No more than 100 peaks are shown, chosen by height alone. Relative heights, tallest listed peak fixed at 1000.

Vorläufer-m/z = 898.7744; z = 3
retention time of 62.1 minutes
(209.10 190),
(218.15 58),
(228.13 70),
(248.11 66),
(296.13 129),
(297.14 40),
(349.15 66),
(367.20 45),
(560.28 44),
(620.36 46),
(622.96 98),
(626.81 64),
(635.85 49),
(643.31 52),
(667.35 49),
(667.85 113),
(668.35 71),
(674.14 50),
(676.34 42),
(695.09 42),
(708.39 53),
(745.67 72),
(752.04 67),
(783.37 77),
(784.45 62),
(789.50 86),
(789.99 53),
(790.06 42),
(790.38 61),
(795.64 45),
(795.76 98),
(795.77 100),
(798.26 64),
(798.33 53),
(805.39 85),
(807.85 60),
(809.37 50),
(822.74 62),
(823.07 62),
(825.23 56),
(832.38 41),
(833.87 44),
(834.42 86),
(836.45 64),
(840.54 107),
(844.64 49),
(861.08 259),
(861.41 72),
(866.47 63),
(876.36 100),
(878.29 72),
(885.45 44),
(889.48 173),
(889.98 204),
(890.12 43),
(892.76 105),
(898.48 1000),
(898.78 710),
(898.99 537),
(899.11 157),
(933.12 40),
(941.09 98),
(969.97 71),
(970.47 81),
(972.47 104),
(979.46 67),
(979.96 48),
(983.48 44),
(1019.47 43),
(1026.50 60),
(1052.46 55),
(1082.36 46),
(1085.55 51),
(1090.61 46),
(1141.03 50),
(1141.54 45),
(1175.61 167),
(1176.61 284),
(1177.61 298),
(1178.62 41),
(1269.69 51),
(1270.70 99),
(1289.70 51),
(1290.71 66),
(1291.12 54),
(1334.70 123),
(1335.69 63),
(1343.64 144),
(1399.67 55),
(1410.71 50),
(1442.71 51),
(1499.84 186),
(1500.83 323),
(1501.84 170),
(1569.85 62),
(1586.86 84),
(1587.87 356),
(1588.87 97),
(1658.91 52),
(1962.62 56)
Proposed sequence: IN(deam)GKDSIEKEHVEEISELFYDAK (confidence 0.50)
Precursor neutral mass: 2693.301 Da
Explained peaks: y2 218.15, b11++ 626.81, y5 643.31, b12++ 676.34, y13++ 790.38, b14++ 805.39, y21+++ 822.74, y21+++ iso1 823.07, y22+++ 861.08, y22+++ iso1 861.41, p-H2O+++ 892.76, p+++ 898.78, p+++ iso1 899.11, b17++ 969.97, b17++ iso1 970.47, y8 972.47, y16++ 983.48, b18++ 1026.50, y9 1085.55, y19++ 1141.03, y19++ iso1 1141.54, y22++ 1291.12, y11 1343.64, y12 1442.71

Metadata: Source species: Homo sapiens. The sample: strain: JVM2; material: nuclear protein extract; genotype: BioID2-SOX11 fusion; treatment: doxycycline 0.1 ug/mL and biotin 50 uM; time: 24 h; extract: streptavidin pull-down of biotinylated proteins. Protein cleavage by trypsin. For these measurements the instrument was Orbitrap Fusion Lumos and fragmentation was done by HCD.